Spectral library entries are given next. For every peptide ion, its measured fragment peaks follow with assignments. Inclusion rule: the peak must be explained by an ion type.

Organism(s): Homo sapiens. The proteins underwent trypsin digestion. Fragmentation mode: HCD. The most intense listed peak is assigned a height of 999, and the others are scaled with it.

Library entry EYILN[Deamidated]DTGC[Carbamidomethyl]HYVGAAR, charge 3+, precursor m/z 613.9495
102.055 274 a1
110.071 367 Imm-H
133.043 107 Imm-C(cam)
136.075 999 Imm-Y
175.119 222 y1
199.180 625 internal IL-CO
227.175 307 internal IL
265.118 639 a2
275.102 112 b2-H2O
293.113 379 b2
374.214 196 y4
387.205 81 y7++
388.187 128 b3-H2O
473.283 161 y5
495.728 89 y9++
546.255 351 y10++
603.768 360 y11++
636.346 226 y6
661.281 842 y12++
708.820 82 y13-H2O++
717.824 784 y13++
774.368 328 y14++
990.453 108 y9
Match probability: 99%